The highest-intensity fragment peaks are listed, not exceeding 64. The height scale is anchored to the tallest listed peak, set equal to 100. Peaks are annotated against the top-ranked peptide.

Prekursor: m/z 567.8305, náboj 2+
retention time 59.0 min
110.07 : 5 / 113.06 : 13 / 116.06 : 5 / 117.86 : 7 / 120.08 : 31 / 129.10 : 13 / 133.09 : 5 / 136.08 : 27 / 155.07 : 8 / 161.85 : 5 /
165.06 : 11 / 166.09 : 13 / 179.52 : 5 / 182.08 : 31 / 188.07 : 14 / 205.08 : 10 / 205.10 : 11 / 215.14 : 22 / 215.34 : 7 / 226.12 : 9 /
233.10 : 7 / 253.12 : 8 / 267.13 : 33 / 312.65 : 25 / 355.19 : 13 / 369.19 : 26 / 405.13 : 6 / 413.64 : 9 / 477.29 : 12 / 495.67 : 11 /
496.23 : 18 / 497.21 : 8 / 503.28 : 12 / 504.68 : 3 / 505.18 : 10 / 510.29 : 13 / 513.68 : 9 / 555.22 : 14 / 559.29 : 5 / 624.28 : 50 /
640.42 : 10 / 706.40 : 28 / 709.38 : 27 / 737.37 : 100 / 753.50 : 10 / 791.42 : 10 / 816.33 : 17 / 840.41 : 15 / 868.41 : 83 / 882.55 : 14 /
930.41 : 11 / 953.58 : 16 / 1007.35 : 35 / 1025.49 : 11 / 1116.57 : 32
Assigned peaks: 737.37 [y(6)]; 624.28 [y(5)]; 182.08 [y(1)]; 136.08 [imm(Y)]; 953.58 [b(8)]; 882.55 [b(7)]; 477.29 [b(8)(2+)]; 640.42 [b(5)]; 753.50 [b(6)]; 253.12 [y(2)]
Proposed sequence: LRKLELEAY (prob. 99%)
Elemental formula: C52H87N13O15
Monoisotopic mass: 1133.6445 Da
Precursor error: +1.8 ppm
Backbone bonds with an ion: 6 of 8
From protein: BRCA2-interacting transcriptional repressor EMSY (EMSY, Q7Z589)
Taxon: Homo sapiens
Precursor neutral mass: 1133.646 Da
Residues the ladder does not order: L1-K3

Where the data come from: Source species: Homo sapiens. The sample: material: primary tumor tissue (colon); clinical group: colorectal adenocarcinoma; extract: HLA class I peptides (W6/32 immunoprecipitation). The samples were not digested with a protease. MS instrument: Orbitrap Ascend.